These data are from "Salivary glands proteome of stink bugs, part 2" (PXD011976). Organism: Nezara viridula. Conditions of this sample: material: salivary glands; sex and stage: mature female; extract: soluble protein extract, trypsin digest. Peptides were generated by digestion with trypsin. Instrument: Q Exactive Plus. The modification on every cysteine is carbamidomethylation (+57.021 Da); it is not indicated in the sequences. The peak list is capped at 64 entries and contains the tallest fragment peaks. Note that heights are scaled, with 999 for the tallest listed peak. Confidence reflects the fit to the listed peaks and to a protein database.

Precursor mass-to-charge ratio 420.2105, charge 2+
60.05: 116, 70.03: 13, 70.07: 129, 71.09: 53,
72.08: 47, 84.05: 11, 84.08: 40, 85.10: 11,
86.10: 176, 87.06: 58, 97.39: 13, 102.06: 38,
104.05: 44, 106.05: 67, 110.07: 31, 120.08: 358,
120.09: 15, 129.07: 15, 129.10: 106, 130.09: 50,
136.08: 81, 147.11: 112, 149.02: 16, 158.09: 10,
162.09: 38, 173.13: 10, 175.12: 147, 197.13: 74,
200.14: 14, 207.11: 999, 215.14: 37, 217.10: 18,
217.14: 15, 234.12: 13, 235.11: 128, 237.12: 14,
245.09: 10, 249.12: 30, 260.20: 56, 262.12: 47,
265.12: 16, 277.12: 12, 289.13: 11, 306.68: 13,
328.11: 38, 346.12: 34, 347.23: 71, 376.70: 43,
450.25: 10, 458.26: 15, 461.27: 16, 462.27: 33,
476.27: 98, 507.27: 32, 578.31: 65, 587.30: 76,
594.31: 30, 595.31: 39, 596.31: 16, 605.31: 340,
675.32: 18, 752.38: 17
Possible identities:
#1 SFEESLK 99%
Chemical formula: C37H58N8O14
Monoisotopic mass: 838.4072 Da
Precursor mass error: -1.0 ppm
Bond coverage: 6 of 6
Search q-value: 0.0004
Species: Nezara viridula
Neutral mass: 838.406 Da
Fragment annotation:
60.05 a1+
84.05 immonium E-H2O
84.08 immonium K-NH3
86.10 immonium L/I
102.06 immonium E
120.08 immonium F
129.10 y1-H2O+
130.09 y1-NH3+
147.11 y1+
207.11 a2+
217.10 b2-H2O+
235.11 b2+
249.12 int. FE-CO
260.20 y2+
277.12 int. FE
328.11 int. EES-H2O
346.12 int. EES
347.23 y3+
376.70 y6++
458.26 y4-H2O+
476.27 y4+
587.30 y5-H2O+
605.31 y5+
752.38 y6+